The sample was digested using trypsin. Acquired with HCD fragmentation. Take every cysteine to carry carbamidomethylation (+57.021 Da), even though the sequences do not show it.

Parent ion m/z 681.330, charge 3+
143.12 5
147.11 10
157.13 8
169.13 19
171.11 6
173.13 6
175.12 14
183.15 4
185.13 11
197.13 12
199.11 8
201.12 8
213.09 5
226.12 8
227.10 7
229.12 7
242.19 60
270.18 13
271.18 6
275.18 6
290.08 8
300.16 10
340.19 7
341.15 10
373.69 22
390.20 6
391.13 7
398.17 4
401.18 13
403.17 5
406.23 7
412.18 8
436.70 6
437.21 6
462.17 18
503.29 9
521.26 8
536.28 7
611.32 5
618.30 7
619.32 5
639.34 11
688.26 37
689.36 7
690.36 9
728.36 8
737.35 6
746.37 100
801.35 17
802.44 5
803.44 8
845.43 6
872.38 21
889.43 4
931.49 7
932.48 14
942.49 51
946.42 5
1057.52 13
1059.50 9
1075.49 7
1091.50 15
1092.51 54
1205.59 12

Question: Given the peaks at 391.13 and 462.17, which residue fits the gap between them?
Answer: The residue matching the gap of 71.04 is alanine (A), residue mass 71.04.

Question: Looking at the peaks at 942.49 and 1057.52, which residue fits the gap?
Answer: The step is 115.03; aspartate (D) has residue mass 115.03 and matches it.

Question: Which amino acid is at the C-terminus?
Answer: K (lysine).

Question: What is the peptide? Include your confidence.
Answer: M(+15.99)GGEAPELALDPVPQDASTK
Assignment confidence: 99%
Runners-up: none close

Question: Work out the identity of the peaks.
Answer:
147.11 → y1+
406.23 → y4+
521.26 → y5+
746.37 → y7+
373.69 → y7++
845.43 → y8+
942.49 → y9+
1057.52 → y10+
391.13 → b4+
462.17 → b5+
688.26 → b7+
801.35 → b8+
872.38 → b9+
728.36 → y7-H2O+
398.17 → b5-CH4SO+
737.35 → b8-CH4SO+
300.16 → internal ALD
340.19 → internal PEL
341.15 → internal PQD
412.18 → internal PQDA
639.34 → internal PELALD

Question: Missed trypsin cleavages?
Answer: Zero.

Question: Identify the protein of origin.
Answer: Apoptosis regulator BAX (BAX, Q07812), residues 38 to 57.

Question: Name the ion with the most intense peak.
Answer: The ion observed at m/z 746.37 is y7+. It represents the last 7 residues (PQDASTK), charge 1+.

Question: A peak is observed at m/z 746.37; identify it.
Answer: The identity of the m/z 746.37 peak is y7+: the last 7 residues (PQDASTK), charge 1+.